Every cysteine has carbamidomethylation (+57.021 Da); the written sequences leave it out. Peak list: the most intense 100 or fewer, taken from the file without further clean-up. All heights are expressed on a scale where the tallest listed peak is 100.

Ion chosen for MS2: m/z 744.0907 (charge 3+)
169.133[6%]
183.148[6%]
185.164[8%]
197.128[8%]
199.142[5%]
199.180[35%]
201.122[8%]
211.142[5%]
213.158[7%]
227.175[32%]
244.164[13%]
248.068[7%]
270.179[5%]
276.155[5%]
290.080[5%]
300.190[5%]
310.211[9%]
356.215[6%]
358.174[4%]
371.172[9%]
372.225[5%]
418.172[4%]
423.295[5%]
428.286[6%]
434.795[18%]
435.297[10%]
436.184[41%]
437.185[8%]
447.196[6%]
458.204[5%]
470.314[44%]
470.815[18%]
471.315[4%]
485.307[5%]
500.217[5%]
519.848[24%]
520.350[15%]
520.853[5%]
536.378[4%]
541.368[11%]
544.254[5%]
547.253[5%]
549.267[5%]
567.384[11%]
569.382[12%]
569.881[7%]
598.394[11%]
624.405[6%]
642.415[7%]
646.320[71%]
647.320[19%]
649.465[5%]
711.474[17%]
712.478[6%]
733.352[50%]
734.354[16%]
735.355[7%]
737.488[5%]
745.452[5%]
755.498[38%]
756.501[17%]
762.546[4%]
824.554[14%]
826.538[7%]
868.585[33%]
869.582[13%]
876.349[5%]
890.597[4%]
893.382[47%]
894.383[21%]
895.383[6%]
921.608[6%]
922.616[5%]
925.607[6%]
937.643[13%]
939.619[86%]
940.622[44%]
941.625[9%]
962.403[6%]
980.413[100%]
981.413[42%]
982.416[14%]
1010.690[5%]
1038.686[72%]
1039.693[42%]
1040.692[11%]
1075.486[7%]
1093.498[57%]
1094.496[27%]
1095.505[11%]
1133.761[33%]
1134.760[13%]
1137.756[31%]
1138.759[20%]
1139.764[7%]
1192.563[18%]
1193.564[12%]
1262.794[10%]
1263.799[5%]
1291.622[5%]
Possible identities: {"KSVLLTLIAVVLSCSPICEK": 0.99}
PTMs: only the fixed ones | Calculated monoisotopic mass: 2229.2476 Da | Bond coverage: 15 of 19 | From protein: Serine-protein kinase ATM (ATM, Q13315) | Protein positions: 1151-1170 | Species: Homo sapiens | Precursor neutral mass: 2229.250 Da
Marked peaks:
183.148,int PI-CO
185.164,int VL-CO
199.142,int VV
199.180,int LL-CO
201.122,int LS
211.142,int PI
213.158,int VL
227.175,int LL
248.068,int SC
270.179,int AVV
276.155,y2+
290.080,int CE
300.190,int SVL
358.174,y6-H2O++
371.172,int PIC
418.172,y3-H2O+
428.286,b4+
434.795,b8++
435.297,b8++ isotope
436.184,y3+
437.185,y3+ isotope
447.196,y7++
458.204,int CSPI
470.314,b9++
470.815,b9++ isotope
471.315,b9++ 2nd isotope
500.217,int PICE
519.848,b10++
520.350,b10++ isotope
520.853,b10++ 2nd isotope
541.368,b5+
547.253,y9++
549.267,y4+
569.382,b11++
569.881,b11++ isotope
624.405,b6-H2O+
642.415,b6+
646.320,y5+
647.320,y5+ isotope
733.352,y6+
734.354,y6+ isotope
735.355,y6+ 2nd isotope
737.488,b7-H2O+
755.498,b7+
756.501,b7+ isotope
868.585,b8+
869.582,b8+ isotope
876.349,y7-NH3+
893.382,y7+
894.383,y7+ isotope
895.383,y7+ 2nd isotope
921.608,b9-H2O+
922.616,b9-H2O+ isotope
939.619,b9+
940.622,b9+ isotope
941.625,b9+ 2nd isotope
962.403,y8-H2O+
980.413,y8+
981.413,y8+ isotope
982.416,y8+ 2nd isotope
1010.690,a10+
1038.686,b10+
1039.693,b10+ isotope
1040.692,b10+ 2nd isotope
1075.486,y9-H2O+
1093.498,y9+
1094.496,y9+ isotope
1095.505,y9+ 2nd isotope
1137.756,b11+
1138.759,b11+ isotope
1139.764,b11+ 2nd isotope
1192.563,y10+
1193.564,y10+ isotope
1291.622,y11+

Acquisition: Sample source (organism): Homo sapiens. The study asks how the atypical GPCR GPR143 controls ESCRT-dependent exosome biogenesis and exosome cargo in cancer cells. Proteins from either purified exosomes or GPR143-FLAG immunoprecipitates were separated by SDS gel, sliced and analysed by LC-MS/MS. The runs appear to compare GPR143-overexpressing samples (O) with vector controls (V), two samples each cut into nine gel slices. Which instrument? Q Exactive.